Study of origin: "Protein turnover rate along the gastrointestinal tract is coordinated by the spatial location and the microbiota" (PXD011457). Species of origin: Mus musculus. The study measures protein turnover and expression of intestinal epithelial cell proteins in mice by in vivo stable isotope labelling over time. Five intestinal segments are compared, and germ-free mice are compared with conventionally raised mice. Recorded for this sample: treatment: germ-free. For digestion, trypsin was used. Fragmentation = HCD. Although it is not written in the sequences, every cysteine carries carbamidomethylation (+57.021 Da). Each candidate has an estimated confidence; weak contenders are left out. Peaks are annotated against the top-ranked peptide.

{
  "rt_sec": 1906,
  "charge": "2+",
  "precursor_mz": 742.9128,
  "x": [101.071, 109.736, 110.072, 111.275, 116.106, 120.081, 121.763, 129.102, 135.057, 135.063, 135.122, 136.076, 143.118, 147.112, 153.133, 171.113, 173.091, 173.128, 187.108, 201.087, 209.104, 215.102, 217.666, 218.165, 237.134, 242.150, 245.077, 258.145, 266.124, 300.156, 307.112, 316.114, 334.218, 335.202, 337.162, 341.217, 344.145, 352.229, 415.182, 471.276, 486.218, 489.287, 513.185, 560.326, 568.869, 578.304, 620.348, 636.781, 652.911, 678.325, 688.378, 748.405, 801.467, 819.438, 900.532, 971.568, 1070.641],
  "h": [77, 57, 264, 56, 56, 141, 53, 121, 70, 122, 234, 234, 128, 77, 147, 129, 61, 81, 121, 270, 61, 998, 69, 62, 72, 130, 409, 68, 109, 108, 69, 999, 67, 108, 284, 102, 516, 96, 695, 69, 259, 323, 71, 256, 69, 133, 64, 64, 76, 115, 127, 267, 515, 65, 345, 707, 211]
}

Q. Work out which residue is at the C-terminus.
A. Lysine, symbol K.

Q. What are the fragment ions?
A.
mz,ion
153.133,y(1)
352.229,y(3)
489.287,y(4)
560.326,y(5)
688.378,y(6)
801.467,y(7)
900.532,y(8)
971.568,y(9)
1070.641,y(10)
215.102,b(2)
344.145,b(3)
415.182,b(4)
135.122,y(1)-H2O
334.218,y(3)-H2O
335.202,y(3)-NH3
471.276,y(4)-H2O
187.108,a(2)
143.118,internal AV-CO
171.113,internal AV
173.091,internal EA-CO
201.087,internal EA
209.104,internal AH
242.150,internal LQ
245.077,internal DE
266.124,internal HQ
300.156,internal EAV
316.114,internal DEA
337.162,internal QAH
341.217,internal VLQ
101.071,imm(Q)
110.072,imm(H)

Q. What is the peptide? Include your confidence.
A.
  VDEAVAVLQAHQAK(+6) - 99%

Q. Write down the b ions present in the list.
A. b2, b3 and b4.

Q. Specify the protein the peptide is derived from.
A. Polyadenylate-binding protein 1 (Pabpc1, P29341), residues 607 to 620.